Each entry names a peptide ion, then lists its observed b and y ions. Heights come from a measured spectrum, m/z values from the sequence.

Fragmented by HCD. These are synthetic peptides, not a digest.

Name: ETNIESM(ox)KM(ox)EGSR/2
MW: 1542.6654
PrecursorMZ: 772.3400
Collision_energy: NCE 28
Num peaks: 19
175.119 10 y1
231.098 10 b2
319.172 35 y3
345.140 65 b3
448.215 25 y4
458.225 35 b4
543.731 15 y9++
587.267 20 b5
595.250 35 y5
600.273 25 y10++
657.295 75 y11++
707.819 55 y12++
723.345 25 y6
870.381 15 y7
957.413 80 y8
1086.455 100 y9
1199.539 15 y10
1225.508 15 b10
1313.582 10 y11

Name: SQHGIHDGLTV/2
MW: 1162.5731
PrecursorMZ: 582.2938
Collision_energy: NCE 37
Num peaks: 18
110.071 87 immonium H
118.086 15 y1
216.098 29 b2
219.134 73 y2
330.664 14 b6++
353.157 21 b3
388.178 46 b7++
410.178 34 b4
416.688 100 b8++
473.230 12 b9++
523.262 28 b5
641.325 11 y6
660.321 13 b6
775.348 20 b7
811.431 8 y8
832.370 39 b8
945.454 12 b9
948.490 12 y9

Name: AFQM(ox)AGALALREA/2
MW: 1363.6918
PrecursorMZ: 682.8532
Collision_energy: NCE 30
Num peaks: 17
219.113 24 b2
347.171 36 b3
375.199 31 y3
488.283 35 y4
494.207 21 b4
559.320 63 y5
573.808 20 b11++
622.265 6 b6
647.335 7 y12++
672.404 49 y6
693.302 7 b7
743.441 24 y7
800.462 100 y8
806.387 4 b8
871.500 81 y9
1018.535 49 y10
1146.594 12 y11

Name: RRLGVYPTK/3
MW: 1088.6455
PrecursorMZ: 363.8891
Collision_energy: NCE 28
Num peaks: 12
147.113 19 y1
157.108 1 b2++
242.161 1 b4++
248.160 4 y2
291.695 16 b5++
345.213 6 y3
373.227 100 b6++
421.753 20 b7++
472.277 30 b8++
508.277 2 y4
582.383 3 b5
745.447 5 b6

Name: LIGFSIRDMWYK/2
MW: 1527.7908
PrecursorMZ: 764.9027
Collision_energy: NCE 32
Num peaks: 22
147.113 43 y1
227.175 29 b2
284.197 21 b3
310.176 64 y2
496.255 10 y3
610.318 2 b10++
623.308 7 y9++
627.296 22 y4
651.819 43 y10++
691.850 3 b11++
708.361 32 y11++
787.482 3 b7
898.424 7 y6
902.509 30 b8
1011.508 7 y7
1033.550 31 b9
1098.540 30 y8
1219.629 60 b10
1245.609 9 y9
1302.630 100 y10
1382.693 27 b11
1415.714 3 y11

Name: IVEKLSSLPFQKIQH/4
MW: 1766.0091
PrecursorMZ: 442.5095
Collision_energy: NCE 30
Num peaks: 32
156.077 51 y1
199.113 1 y3++
213.160 13 b2
263.161 3 y4++
284.135 8 y2
299.836 6 y7+++
379.226 1 b7++
397.219 11 y3
400.724 5 y6++
449.251 100 y7++
470.297 10 b4
475.945 17 y12+++
505.793 9 y8++
518.959 9 y13+++
525.314 21 y4
549.309 7 y9++
551.982 27 y14+++
583.381 1 b5
592.825 22 y10++
649.367 19 y11++
653.373 17 y5
670.413 1 b6
713.414 14 y12++
757.445 12 b7
777.936 3 y13++
800.441 15 y6
827.470 2 y14++
870.529 2 b8
897.494 32 y7
1010.578 1 y8
1097.610 1 y9
1184.642 1 y10

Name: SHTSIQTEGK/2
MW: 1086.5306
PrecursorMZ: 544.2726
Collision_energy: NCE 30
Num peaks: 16
147.113 12 y1
204.134 20 y2
225.098 100 b2
326.146 15 b3
333.177 6 y3
413.178 3 b4
434.225 10 y4
500.757 18 y9++
526.262 13 b5
562.283 8 y5
654.321 1 b6
675.367 6 y6
762.399 30 y7
863.447 75 y8
884.411 4 b8
941.432 2 b9

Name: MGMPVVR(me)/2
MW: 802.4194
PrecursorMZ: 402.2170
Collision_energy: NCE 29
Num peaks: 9
189.069 29 b2
189.135 12 y1
242.666 26 y4++
288.203 6 y2
320.110 5 b3
387.271 9 y3
484.324 100 y4
615.365 8 y5
672.386 43 y6

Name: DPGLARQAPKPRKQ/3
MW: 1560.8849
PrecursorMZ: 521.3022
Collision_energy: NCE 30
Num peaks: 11
147.076 30 y1
213.087 20 b2
270.108 20 b3
377.240 20 y6++
405.217 20 b8++
528.325 60 y4
590.357 50 y10++
646.899 20 y11++
675.410 100 y12++
753.473 30 y6
809.426 20 b8